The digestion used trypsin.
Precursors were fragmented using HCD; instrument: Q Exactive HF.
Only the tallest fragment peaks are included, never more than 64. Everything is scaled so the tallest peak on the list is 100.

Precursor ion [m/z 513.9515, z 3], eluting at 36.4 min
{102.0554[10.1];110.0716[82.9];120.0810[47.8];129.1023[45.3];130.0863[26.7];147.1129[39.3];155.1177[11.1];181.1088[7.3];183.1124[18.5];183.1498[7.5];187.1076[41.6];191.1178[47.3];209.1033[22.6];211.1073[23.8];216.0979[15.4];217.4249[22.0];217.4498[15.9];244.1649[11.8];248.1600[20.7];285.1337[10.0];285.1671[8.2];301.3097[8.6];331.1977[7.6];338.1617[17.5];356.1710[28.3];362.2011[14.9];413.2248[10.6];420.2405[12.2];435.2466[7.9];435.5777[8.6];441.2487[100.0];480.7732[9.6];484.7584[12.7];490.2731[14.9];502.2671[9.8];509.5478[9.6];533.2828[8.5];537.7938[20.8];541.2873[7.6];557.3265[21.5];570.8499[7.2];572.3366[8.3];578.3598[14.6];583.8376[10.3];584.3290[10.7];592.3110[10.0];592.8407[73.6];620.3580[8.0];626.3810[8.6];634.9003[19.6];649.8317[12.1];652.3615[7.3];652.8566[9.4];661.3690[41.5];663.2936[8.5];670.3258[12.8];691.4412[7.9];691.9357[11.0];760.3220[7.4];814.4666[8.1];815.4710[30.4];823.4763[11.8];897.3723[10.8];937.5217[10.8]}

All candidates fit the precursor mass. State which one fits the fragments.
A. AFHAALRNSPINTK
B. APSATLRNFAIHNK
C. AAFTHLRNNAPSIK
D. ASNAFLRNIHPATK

(A)
The b and y ion matches total 10 for A, 2 for B, 1 for C and 2 for D.

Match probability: 0.99
Assigned peaks:
| m/z | ion |
|---|---|
| 147.1129 | y1 |
| 248.1600 | y2 |
| 362.2011 | y3 |
| 572.3366 | y5 |
| 557.3265 | y10++ |
| 592.8407 | y11++ |
| 661.3690 | y12++ |
| 441.2487 | y12+++ |
| 490.2731 | y13+++ |
| 356.1710 | b3 |
| 484.7584 | b9++ |
| 533.2828 | b10++ |
| 129.1023 | y1-H2O |
| 130.0863 | y1-NH3 |
| 583.8376 | y11-H2O++ |
| 584.3290 | y11-NH3++ |
| 652.3615 | y12-H2O++ |
| 652.8566 | y12-NH3++ |
| 338.1617 | b3-H2O |
| 191.1178 | a2 |
| 181.1088 | int. HA-CO |
| 209.1033 | int. HA |
| 216.0979 | int. NT |
| 285.1337 | int. FH |
| 110.0716 | immonium H |
| 120.0810 | immonium F |